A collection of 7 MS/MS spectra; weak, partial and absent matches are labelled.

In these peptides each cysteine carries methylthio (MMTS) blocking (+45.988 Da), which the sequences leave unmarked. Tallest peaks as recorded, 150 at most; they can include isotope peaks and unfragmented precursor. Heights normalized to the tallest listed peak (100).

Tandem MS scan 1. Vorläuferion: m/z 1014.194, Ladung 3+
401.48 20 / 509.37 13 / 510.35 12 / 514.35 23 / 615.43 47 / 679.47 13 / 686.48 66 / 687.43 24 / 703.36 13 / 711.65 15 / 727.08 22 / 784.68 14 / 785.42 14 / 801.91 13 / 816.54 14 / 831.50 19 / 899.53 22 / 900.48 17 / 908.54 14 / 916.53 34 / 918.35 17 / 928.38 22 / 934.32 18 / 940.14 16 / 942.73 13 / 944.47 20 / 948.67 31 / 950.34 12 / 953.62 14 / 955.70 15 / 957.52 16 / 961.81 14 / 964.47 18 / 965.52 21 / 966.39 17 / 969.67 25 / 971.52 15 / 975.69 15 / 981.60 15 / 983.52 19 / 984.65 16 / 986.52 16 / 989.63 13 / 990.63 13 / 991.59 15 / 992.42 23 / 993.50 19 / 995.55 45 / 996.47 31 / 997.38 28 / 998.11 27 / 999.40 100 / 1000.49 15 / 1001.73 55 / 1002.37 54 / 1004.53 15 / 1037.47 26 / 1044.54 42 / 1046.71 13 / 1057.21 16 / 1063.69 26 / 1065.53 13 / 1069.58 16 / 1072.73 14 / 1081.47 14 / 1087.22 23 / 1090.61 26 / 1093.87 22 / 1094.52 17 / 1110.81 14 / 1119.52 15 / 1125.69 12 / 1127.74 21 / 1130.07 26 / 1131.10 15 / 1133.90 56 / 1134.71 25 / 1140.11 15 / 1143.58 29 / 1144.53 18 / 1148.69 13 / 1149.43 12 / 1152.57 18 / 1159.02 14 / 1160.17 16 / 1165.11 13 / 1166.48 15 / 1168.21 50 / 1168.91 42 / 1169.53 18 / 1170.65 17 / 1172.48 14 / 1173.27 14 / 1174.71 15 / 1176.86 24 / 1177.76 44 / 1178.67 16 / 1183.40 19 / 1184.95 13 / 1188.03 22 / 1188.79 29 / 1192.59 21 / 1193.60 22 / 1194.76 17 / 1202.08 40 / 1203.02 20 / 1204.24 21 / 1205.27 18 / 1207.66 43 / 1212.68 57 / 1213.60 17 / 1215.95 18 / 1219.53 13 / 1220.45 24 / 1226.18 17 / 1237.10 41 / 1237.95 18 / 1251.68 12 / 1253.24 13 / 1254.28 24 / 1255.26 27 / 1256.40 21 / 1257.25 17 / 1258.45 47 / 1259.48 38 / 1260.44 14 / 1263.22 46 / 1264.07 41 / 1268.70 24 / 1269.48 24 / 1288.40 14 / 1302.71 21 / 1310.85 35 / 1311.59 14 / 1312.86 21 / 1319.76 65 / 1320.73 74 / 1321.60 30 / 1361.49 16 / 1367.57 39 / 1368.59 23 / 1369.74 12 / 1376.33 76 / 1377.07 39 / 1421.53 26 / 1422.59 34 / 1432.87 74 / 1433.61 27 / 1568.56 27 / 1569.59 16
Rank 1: QTAIIKPSQDFQIFYDEDNVATLIIR as its M+2 isotope (moderate, 75%); Q(+0.98)TAIIKPSQDFQIFYDEDNVATLIIR as its M+1 isotope (very low, 10%); something unlisted (very low, 15%)
The 1 Da shift has two readings: isotope or deamidation.
Taxon: Bemisia tabaci | Neutral mass: 3039.560 Da (M+2 peak)
Marked peaks (first sequence):
401.48 → y3
514.35 → y4
615.43 → y5
679.47 → b12(2+)
686.48 → y6
687.43 → y6 13C
899.53 → y8
948.67 → b16(2+)
1127.74 → b19(2+)
1143.58 → y10
1144.53 → y10 13C
1192.59 → y20(2+)
1212.68 → b21(2+)
1258.45 → y11
1259.48 → y11 13C
1263.22 → b22(2+)
1319.76 → b23(2+)
1376.33 → b24(2+)
1432.87 → b25(2+)

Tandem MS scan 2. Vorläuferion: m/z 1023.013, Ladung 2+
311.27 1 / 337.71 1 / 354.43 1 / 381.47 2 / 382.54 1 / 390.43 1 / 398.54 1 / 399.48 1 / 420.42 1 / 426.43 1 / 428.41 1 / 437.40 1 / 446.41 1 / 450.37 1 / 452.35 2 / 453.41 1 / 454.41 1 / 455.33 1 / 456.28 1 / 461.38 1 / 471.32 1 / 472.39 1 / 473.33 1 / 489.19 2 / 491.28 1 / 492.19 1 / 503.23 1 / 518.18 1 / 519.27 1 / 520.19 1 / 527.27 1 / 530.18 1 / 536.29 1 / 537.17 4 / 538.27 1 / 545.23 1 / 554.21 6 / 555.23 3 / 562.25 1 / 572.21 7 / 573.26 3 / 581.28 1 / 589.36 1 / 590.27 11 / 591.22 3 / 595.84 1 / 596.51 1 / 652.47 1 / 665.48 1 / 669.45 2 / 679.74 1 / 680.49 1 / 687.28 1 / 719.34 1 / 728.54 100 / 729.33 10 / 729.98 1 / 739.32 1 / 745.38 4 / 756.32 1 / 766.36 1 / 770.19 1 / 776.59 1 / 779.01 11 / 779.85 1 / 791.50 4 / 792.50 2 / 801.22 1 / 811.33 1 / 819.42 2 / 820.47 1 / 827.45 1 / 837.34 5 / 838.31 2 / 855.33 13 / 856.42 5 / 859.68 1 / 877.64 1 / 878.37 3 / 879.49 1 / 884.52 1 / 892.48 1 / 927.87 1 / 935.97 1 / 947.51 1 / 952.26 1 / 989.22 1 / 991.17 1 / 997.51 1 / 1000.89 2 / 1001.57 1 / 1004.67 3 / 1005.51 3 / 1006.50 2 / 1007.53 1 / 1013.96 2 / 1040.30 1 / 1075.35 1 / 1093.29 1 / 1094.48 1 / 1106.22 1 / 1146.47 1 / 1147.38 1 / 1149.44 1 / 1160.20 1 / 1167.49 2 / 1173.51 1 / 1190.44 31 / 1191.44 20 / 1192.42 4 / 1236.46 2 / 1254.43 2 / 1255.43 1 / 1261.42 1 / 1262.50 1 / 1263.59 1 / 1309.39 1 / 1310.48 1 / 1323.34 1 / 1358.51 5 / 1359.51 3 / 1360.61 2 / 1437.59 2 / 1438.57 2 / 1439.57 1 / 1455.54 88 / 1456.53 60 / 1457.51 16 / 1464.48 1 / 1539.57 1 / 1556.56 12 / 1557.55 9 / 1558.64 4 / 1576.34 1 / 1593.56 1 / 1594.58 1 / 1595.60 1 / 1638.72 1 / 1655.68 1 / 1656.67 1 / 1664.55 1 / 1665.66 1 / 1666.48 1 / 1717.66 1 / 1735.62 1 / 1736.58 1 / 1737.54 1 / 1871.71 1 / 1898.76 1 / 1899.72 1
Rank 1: SSSQVTPPAPSQSPLEAAYK (very high, 99%)
Calculated mass: 2044.0113 Da | Taxon: Bemisia tabaci | Neutral mass: 2044.011 Da
Marked peaks:
489.19 → b5
572.21 → b6-18
590.27 → b6
591.22 → b6 13C
728.54 → y14(2+)
779.01 → y15(2+)
791.50 → y7
792.50 → y7 13C
837.34 → b9-18
855.33 → b9
856.42 → b9 13C
878.37 → y8
879.49 → y8 13C
1190.44 → y11
1191.44 → y11 13C
1358.51 → y13
1359.51 → y13 13C
1438.57 → y14-17
1439.57 → y14-17 13C
1455.54 → y14
1456.53 → y14 13C
1556.56 → y15
1557.55 → y15 13C

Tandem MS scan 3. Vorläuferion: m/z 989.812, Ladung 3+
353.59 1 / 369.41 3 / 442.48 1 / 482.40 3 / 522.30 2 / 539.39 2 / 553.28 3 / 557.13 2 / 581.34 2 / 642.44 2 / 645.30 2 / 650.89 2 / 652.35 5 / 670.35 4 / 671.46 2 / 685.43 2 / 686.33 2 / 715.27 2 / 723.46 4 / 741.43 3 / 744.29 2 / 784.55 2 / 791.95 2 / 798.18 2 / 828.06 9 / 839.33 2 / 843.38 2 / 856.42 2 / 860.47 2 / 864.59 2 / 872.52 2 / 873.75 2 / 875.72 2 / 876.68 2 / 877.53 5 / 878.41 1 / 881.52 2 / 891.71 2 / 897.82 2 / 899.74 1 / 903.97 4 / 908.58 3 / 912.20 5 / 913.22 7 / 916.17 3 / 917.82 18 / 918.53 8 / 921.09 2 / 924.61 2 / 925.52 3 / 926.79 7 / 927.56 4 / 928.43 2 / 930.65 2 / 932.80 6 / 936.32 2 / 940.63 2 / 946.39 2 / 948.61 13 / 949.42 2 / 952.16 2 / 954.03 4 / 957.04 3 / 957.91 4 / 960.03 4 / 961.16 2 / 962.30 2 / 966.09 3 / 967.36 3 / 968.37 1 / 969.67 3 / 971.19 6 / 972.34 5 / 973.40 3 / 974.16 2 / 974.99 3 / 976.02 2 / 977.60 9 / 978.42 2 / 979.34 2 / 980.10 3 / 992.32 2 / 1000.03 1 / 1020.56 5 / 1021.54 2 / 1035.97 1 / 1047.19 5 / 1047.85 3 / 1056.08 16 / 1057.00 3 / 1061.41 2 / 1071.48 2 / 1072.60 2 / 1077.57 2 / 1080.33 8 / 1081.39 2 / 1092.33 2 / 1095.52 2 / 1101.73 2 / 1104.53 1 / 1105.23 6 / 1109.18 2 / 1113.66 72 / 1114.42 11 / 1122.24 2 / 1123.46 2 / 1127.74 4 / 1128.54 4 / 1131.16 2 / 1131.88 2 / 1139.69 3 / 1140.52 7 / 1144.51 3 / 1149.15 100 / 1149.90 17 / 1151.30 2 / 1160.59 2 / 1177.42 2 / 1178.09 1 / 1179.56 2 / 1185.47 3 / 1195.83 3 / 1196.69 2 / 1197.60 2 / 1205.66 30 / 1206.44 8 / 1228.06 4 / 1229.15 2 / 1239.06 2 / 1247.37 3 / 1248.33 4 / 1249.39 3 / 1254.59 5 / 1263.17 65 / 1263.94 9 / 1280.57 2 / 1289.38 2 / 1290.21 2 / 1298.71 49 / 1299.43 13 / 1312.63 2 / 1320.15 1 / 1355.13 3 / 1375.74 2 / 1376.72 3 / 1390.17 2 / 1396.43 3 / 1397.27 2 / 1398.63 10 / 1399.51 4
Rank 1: VASLADLADQSAAVSVEEDNSEKDAYLR as its M+1 isotope (very high, 99%)
Calculated mass: 2965.4153 Da | Taxon: Bemisia tabaci | Neutral mass: 2966.414 Da (M+1 peak)
Marked peaks:
522.30 → y4
741.43 → b8
828.06 → y14(2+)
856.42 → b9
948.61 → y17(2+)
1056.08 → y19(2+)
1071.48 → b11
1072.60 → b11 13C
1095.52 → y9
1113.66 → y20(2+)
1149.15 → y21(2+)
1205.66 → y22(2+)
1263.17 → y23(2+)
1298.71 → y24(2+)
1398.63 → y26(2+)

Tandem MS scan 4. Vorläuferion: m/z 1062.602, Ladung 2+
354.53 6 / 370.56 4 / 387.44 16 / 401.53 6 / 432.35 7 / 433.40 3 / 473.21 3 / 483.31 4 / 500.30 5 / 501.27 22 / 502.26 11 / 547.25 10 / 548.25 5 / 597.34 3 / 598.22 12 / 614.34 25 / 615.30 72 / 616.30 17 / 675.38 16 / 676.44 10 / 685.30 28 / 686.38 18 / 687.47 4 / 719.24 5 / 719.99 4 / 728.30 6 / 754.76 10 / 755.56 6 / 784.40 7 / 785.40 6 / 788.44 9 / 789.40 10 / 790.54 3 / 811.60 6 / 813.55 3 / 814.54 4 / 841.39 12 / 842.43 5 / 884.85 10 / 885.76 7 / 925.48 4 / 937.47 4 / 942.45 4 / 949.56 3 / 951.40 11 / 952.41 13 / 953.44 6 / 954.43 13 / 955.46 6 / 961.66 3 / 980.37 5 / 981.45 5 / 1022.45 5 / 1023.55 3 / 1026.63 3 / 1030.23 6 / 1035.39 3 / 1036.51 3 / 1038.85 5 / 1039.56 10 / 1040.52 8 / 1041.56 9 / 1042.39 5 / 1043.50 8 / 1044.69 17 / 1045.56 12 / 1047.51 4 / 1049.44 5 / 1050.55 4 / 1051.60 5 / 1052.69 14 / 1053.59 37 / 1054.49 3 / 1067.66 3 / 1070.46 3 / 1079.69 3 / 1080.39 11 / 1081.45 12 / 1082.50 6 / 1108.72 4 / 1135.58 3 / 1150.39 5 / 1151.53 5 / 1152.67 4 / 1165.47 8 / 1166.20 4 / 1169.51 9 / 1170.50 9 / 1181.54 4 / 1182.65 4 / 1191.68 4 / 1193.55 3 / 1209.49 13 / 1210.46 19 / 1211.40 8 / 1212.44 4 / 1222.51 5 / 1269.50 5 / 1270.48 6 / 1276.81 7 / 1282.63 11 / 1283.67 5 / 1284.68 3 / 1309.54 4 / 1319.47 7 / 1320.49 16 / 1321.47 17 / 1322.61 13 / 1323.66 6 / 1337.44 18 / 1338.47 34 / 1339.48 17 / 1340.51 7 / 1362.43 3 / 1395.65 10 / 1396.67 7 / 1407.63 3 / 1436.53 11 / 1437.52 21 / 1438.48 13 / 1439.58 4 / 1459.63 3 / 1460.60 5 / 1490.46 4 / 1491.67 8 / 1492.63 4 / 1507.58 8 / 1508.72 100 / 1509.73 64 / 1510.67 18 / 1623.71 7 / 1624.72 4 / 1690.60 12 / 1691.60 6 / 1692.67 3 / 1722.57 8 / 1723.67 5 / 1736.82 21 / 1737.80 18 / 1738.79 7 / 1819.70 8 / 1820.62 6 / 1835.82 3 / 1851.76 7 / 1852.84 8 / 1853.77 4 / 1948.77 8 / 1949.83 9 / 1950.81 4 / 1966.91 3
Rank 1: RDDIDIILINQNVAELIR as its M+1 isotope (high, 95%)
Calculated mass: 2122.1746 Da | Taxon: Bemisia tabaci | Neutral mass: 2123.189 Da (M+1 peak)
Marked peaks:
500.30 → b4
598.22 → b5-17
615.30 → b5
616.30 → b5 13C
728.30 → b6
814.54 → y7
841.39 → b7
842.43 → b7 13C
925.48 → y8-17
937.47 → b8-17
942.45 → y8
954.43 → b8
955.46 → b8 13C
1039.56 → y9-17 or a9
1049.44 → b9-18
1067.66 → b9
1151.53 → y10-18
1169.51 → y10
1181.54 → b10
1282.63 → y11
1283.67 → y11 13C
1309.54 → b11
1395.65 → y12
1396.67 → y12 13C
1508.72 → y13
1509.73 → y13 13C
1736.82 → y15
1737.80 → y15 13C
1835.82 → b16
1966.91 → y17

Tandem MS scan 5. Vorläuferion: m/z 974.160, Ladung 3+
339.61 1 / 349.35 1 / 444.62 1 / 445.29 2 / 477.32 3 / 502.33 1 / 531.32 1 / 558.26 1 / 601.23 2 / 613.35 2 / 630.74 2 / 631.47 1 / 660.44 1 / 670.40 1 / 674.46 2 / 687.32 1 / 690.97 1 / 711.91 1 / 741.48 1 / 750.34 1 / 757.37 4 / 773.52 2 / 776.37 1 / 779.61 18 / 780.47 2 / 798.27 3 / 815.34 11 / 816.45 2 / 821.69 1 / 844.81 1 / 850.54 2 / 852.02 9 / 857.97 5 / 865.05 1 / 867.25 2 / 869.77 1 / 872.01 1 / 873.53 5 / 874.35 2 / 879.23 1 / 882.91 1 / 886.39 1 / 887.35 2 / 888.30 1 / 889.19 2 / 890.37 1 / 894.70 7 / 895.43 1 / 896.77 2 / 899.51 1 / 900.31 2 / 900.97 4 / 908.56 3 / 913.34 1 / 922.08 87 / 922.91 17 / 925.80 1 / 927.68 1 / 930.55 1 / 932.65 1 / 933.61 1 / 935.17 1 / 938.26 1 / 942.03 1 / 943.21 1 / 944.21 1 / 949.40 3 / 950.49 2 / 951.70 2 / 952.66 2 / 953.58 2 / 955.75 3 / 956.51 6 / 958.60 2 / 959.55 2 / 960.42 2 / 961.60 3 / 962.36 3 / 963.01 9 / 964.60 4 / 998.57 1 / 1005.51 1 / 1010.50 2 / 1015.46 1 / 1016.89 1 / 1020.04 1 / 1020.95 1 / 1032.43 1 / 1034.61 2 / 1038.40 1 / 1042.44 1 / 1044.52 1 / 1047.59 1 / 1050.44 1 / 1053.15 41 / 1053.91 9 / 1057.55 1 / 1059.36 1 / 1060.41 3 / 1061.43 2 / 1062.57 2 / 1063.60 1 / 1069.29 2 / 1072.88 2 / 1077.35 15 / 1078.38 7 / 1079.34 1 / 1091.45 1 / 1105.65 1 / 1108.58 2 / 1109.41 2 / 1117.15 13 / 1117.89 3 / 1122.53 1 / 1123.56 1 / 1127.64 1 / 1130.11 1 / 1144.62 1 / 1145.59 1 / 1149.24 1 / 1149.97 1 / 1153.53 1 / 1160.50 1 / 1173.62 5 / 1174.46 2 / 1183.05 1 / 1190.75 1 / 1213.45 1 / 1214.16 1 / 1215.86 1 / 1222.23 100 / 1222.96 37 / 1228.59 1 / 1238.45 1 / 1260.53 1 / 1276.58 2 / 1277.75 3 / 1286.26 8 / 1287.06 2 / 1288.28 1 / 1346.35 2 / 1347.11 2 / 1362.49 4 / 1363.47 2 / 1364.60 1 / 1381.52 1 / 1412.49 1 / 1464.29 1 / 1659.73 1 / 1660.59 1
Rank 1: GYQQPLQYVPGMPLSPEFLSRPQMR as its M+1 isotope (very high, 98%)
Calculated mass: 2918.4571 Da | Taxon: Bemisia tabaci | Neutral mass: 2919.458 Da (M+1 peak)
Marked peaks:
674.46 → y11(2+)
757.37 → y6-17
779.61 → y13(2+)
798.27 → b7-17
815.34 → b7
816.45 → b7 13C
852.02 → y22-18(3+) or y22-17(3+)
873.53 → y15(2+)
887.35 → y7
888.30 → y7 13C
922.08 → y16(2+)
960.42 → b8-18
962.36 → y17-18(2+)
1053.15 → y18(2+)
1060.41 → b9-17
1061.43 → b9-17 13C
1077.35 → b9
1078.38 → b9 13C
1117.15 → y19(2+) or b20(2+)
1173.62 → y20(2+)
1222.23 → y21(2+)
1286.26 → y22(2+)
1362.49 → b12
1363.47 → b12 13C

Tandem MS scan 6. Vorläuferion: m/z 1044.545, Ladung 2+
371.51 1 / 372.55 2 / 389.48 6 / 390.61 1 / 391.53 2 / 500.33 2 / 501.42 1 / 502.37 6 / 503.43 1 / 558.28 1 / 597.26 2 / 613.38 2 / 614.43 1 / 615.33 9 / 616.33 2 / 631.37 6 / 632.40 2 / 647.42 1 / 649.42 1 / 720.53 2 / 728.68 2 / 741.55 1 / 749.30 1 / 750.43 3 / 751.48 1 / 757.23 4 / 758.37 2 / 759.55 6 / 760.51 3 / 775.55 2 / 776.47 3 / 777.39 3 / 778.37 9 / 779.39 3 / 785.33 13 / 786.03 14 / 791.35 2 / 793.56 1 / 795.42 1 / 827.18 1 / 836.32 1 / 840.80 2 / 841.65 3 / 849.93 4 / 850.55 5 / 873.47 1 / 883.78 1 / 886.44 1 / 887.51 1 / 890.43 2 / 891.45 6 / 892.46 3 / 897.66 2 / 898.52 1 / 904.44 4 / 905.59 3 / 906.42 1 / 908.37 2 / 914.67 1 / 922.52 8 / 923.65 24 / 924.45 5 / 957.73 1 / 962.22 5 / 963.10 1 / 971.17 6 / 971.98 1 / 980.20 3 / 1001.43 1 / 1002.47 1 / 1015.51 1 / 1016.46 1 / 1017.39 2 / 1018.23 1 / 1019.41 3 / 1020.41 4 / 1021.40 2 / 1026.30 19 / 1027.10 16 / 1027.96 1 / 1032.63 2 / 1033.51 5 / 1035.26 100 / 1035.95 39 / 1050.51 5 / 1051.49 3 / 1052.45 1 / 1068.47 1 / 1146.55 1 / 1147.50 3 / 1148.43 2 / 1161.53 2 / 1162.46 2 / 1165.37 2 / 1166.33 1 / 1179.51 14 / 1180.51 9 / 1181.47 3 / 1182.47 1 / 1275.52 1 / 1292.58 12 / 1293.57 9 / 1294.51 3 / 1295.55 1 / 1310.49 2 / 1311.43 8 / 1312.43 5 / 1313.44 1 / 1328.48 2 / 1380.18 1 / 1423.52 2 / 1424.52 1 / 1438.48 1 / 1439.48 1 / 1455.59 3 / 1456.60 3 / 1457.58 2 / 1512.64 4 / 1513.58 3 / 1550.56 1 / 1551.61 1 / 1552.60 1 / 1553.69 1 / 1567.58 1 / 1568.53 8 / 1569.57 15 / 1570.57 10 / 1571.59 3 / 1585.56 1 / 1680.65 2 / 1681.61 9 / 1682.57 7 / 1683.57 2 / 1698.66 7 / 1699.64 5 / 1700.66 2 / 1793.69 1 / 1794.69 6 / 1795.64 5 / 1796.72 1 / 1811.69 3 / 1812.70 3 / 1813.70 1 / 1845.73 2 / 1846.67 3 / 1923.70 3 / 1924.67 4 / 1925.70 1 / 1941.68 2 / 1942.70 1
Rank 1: QLFEGGYLEQYKEIIEK as its M+1 isotope (very high, 99%)
Calculated mass: 2086.0623 Da | Taxon: Bemisia tabaci | Neutral mass: 2087.075 Da (M+1 peak)
Marked peaks:
500.33 → b4-18
502.37 → y4
503.43 → y4 13C
613.38 → y5-18
615.33 → b6-17
616.33 → b6-17 13C
631.37 → y5
632.40 → y5 13C
759.55 → y6
760.51 → y6 13C
777.39 → b7-18
778.37 → b7-17
779.39 → b7-17 13C
785.33 → y13(2+)
890.43 → b8-18
891.45 → b8-17
892.46 → b8-17 13C
904.44 → y7-18
922.52 → y7
923.65 → y15(2+)
1019.41 → b9-18
1020.41 → b9-17
1021.40 → b9-17 13C
1033.51 → y8-17
1035.26 → precursor-18(2+)
1035.95 → precursor-17(2+)
1050.51 → y8
1051.49 → y8 13C
1147.50 → b10-18
1162.46 → y9-17
1179.51 → y9
1180.51 → y9 13C
1292.58 → y10
1293.57 → y10 13C
1310.49 → b11-18
1311.43 → b11-17
1312.43 → b11-17 13C
1328.48 → b11
1455.59 → y11
1512.64 → y12
1513.58 → y12 13C
1568.53 → b13-17
1569.57 → y13
1570.57 → y13 13C
1681.61 → b14-17 or y14-17
1794.69 → b15-17
1795.64 → b15-17 13C
1811.69 → b15
1812.70 → b15 13C
1923.70 → b16-17
1924.67 → b16-17 13C

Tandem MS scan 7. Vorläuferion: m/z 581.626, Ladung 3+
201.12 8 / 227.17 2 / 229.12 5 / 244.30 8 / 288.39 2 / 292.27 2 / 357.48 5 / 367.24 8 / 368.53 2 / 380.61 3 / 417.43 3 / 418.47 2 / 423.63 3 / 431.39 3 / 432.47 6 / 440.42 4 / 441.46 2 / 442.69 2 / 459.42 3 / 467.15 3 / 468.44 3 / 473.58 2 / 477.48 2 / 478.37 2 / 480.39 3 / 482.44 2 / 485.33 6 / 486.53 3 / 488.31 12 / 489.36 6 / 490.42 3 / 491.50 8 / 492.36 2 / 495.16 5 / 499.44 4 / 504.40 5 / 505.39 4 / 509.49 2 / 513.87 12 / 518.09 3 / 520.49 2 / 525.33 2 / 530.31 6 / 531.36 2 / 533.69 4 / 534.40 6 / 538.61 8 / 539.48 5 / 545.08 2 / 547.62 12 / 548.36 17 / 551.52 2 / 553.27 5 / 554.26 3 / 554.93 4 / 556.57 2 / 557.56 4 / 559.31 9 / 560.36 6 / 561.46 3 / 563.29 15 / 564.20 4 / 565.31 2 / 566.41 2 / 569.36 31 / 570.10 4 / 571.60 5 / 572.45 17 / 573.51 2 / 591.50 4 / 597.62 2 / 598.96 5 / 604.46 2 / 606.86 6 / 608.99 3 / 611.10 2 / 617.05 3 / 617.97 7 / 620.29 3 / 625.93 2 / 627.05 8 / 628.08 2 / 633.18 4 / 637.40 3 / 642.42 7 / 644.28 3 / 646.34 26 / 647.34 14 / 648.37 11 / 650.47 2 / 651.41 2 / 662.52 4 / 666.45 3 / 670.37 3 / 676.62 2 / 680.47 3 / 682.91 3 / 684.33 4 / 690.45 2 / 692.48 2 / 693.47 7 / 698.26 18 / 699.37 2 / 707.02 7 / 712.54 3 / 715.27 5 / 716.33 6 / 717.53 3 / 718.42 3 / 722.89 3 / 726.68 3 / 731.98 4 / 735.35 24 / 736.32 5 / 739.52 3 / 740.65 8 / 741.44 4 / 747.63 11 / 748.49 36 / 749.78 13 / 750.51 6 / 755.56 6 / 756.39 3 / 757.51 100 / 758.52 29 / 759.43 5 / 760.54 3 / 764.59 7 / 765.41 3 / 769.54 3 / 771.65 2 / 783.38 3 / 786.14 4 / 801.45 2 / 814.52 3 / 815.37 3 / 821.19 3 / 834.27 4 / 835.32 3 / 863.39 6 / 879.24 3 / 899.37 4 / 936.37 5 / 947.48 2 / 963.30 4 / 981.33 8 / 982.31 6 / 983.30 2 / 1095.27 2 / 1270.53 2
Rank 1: DITEASVYQSYQLPK as its M+1 isotope (very high, 99%)
Calculated mass: 1740.8570 Da | Taxon: Bemisia tabaci | Neutral mass: 1741.856 Da (M+1 peak)
Marked peaks:
229.12 → b2
485.33 → y4
513.87 → y8(2+)
530.31 → b5
531.36 → b5 13C
547.62 → b10(2+)
563.29 → y9(2+)
716.33 → b7
717.53 → b7 13C
735.35 → y6
736.32 → y6 13C
748.49 → y13-18(2+)
749.78 → b13(2+)
757.51 → y13(2+)
863.39 → y7

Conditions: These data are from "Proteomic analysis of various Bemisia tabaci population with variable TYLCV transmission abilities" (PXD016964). Material from Bemisia tabaci was analysed. Recorded for this sample: material: whole adult insects; medium: cotton seedlings. Digestion of the proteins employed trypsin. For these measurements the instrument was LTQ Orbitrap Velos. Fragment masses are of low resolution, good to about 0.5 m/z.